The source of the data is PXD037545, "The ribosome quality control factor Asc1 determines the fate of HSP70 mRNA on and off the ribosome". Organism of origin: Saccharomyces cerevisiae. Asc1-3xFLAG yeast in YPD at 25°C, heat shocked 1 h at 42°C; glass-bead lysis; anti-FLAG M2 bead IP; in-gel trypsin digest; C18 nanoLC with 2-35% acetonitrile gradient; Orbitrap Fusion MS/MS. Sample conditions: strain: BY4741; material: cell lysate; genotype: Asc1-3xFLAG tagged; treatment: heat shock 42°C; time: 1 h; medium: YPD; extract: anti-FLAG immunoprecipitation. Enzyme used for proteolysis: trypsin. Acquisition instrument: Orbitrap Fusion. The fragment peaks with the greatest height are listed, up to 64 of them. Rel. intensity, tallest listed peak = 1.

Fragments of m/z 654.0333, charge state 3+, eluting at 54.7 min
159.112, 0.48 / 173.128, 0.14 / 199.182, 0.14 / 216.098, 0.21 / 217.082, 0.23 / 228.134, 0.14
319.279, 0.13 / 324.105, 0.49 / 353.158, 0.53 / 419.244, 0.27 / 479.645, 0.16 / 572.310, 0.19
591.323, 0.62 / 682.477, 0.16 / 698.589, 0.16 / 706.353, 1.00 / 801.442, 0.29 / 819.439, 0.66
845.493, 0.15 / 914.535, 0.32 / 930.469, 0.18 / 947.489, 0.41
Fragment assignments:
| m/z | ion |
|---|---|
| 706.353 | y6+ |
| 819.439 | y7+ |
| 591.323 | y5+ |
| 947.489 | y8+ |
| 914.535 | b9+ |
| 801.442 | b8+ |
| 419.244 | y3+ |
| 216.098 | b2+ |
| 930.469 | y8-NH3+ |
| 228.134 | internal VQ |
Best candidate: TNTLTKAAIVQIDATPFR (90%)
Modifications: none
Molecular formula: C87H146N24O27
Mass error: -0.4 ppm
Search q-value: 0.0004
Source protein: Small ribosomal subunit protein eS8A (RPS8A, P0CX39)
Residues: 93-110
Order taken from the database: T1-N2, T3-A8, A14-T15, P16-R18